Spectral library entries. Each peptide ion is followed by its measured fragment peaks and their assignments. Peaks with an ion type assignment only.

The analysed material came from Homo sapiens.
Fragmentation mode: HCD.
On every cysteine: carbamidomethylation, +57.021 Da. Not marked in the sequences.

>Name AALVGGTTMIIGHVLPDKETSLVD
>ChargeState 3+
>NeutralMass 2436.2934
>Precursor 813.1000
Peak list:
[110.07,8] immonium H
[115.09,9] a_2
[143.08,19] b_2
[233.11,3] y_2
[256.16,100] b_3
[327.24,16] a_4
[355.23,9] b_4
[658.30,3] int PDKETS
[773.40,3] y_7-18
[791.40,3] y_7
[883.96,3] y_16^2
[934.49,3] y_17^2
[976.02,17] y_18-18^2
[976.49,3] y_18-17^2
[1003.49,20] y_9
[1013.52,6] y_19^2
[1033.04,12] y_20-18^2
[1033.53,9] y_20-17^2
[1042.04,38] y_20^2
[1082.57,11] y_21-18^2
[1083.05,3] y_21-17^2
[1091.57,18] y_21^2
[1116.57,9] y_10
[1215.64,8] y_11
[1409.72,11] y_13
$$$$
Estimated probability: 99%